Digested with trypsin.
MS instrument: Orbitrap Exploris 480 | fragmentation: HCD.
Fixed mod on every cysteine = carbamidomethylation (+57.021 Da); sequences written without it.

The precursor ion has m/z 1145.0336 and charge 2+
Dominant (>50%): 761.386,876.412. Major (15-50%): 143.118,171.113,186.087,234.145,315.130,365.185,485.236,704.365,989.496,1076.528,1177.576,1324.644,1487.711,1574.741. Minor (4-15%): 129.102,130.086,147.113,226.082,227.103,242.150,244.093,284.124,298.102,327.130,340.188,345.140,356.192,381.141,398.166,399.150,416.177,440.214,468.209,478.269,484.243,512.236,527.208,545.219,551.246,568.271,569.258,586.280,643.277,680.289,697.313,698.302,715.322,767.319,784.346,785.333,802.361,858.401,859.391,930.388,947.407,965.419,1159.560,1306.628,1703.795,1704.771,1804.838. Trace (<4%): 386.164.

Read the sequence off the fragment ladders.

The neutral mass is 2288.053 Da for the 2+ precursor at m/z 1145.0336.

From a start of water plus a proton (19.018), the y ions read from the C-terminal end:
y1 147.113: +128.095 = K
y2 234.145: +87.032 = S
y3 365.185: +131.040 = M
y4 478.269: +113.084 = L/I
y6 704.365: +226.096 = a gap that fits E + P (order open)
y7 761.386: +57.021 = G
y8 876.412: +115.026 = a gap consistent with D
y9 989.496: +113.084 = L/I
y10 1076.528: +87.032 = S
y11 1177.576: +101.048 = T
y12 1324.644: +147.068 = F
y13 1487.711: +163.067 = Y
y14 1574.741: +87.030 = S
y15 1703.795: +129.054 = E
y16 1804.838: +101.043 = T
Step from the final y ion to the whole peptide (MH+): 484.22 = a gap (residues unknown)

b ladder (N-terminus first), start = proton (1.007):
b2 171.113: +170.106 = a gap that fits A + V, or G + L/I (order open)
b3 242.150: +71.037 = A
b4 356.192: +114.042 = N
b5 485.236: +129.044 = E
b6 586.280: +101.044 = T
b7 715.322: +129.042 = E
b8 802.361: +87.039 = S
b9 965.419: +163.058 = Y

That gives [170.106 Da]ANETESYFTSL[115.026 Da]G[226.096 Da]LMSK; these steps do not settle the rest. Leu and Ile weigh the same, so both are written L.

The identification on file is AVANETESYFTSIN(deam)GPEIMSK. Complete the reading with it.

Gap 170.106 -> AV (170.106)
Gap 115.026 -> N(deam) (115.027)
Gap 226.096 -> PE (226.095)
Calculated mass 2288.052 Da; observed 2288.053 Da.

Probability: 99%
Fragment ions: 129.102 = y1-18; 130.086 = y1-17; 143.118 = a2; 147.113 = y1; 171.113 = b2; 186.087 = int(AN); 226.082 = int(NE-18); 227.103 = int(PE); 234.145 = y2; 242.150 = b3; 244.093 = int(NE); 284.124 = int(GPE); 315.130 = int(ANE); 327.130 = int(NET-18); 340.188 = int(PEI); 345.140 = int(NET); 356.192 = b4; 365.185 = y3; 399.150 = int(N(deam)GPE); 416.177 = int(ANET); 468.209 = b5-17; 478.269 = y4; 485.236 = b5; 568.271 = b6-18; 569.258 = b6-17; 586.280 = b6; 697.313 = b7-18; 698.302 = b7-17; 704.365 = y6; 715.322 = b7; 761.386 = y7; 784.346 = b8-18; 785.333 = b8-17; 802.361 = b8; 858.401 = y8-18; 859.391 = y8-17; 876.412 = y8; 947.407 = b9-18; 965.419 = b9; 989.496 = y9; 1076.528 = y10; 1159.560 = y11-18; 1177.576 = y11; 1306.628 = y12-18; 1324.644 = y12; 1487.711 = y13; 1574.741 = y14; 1703.795 = y15; 1804.838 = y16